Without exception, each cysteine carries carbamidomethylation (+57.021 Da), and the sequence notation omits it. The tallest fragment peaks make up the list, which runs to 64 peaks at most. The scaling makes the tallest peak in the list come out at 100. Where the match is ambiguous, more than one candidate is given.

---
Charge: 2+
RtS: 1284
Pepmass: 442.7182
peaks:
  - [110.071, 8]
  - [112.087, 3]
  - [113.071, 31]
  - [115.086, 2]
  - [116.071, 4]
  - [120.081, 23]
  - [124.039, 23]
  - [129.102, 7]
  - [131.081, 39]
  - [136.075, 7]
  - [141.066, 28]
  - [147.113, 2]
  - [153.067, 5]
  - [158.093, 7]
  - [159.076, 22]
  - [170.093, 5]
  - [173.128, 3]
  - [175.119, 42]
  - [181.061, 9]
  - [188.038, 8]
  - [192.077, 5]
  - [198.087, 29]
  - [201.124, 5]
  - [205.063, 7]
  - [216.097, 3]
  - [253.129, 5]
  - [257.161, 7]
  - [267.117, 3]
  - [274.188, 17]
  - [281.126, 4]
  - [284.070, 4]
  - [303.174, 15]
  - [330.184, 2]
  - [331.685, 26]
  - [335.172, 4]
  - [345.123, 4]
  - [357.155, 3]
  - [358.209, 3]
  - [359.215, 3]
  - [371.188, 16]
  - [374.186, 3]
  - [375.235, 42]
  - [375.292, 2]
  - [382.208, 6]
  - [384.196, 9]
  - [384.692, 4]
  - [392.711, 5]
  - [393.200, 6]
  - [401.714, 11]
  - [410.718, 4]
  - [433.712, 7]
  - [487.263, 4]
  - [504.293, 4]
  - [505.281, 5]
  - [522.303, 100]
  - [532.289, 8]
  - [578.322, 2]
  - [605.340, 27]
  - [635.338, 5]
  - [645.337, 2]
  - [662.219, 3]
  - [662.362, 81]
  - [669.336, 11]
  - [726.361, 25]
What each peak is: [(175.119, "y1"), (274.188, "y2"), (375.235, "y3"), (522.303, "y4"), (669.336, "y5"), (335.172, "y5++"), (726.361, "y6"), (159.076, "b2"), (216.097, "b3"), (158.093, "y1-NH3"), (257.161, "y2-NH3"), (358.209, "y3-NH3"), (504.293, "y4-H2O"), (505.281, "y4-NH3"), (605.340, "y5-CH4SO"), (303.174, "y5-CH4SO++"), (662.362, "y6-CH4SO"), (141.066, "b2-H2O"), (198.087, "b3-H2O"), (345.123, "b4-H2O"), (131.081, "a2"), (410.718, "precursor-CH4SO++"), (433.712, "precursor-H2O++"), (173.128, "internal TV-CO"), (201.124, "internal TV"), (205.063, "internal GM[Oxidation]"), (112.087, "immonium R-NH3"), (120.081, "immonium F")]
First choice: GTGM[Oxidation]FTVR
Confidence in the match: 99%
Alternatives: none found
Formula: C37H61N11O12S | Calculated mass: 883.4222 Da | Precursor error: -0.4 ppm | Matched intensity: 69% | Backbone bonds with an ion: 6 of 7 | Protein's organism: Homo sapiens | Cleavage: one end was not made by the enzyme | Residues the ladder does not order: G1-T2

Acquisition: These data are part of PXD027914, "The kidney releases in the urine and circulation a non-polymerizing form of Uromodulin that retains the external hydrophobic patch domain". Source organism: Homo sapiens. Experimental condition: material: urine; method: Orbitrap Exploris 480, FAIMS 3 compensation voltages, 180 min gradient. The digesting enzyme was trypsin. Fragmented using HCD.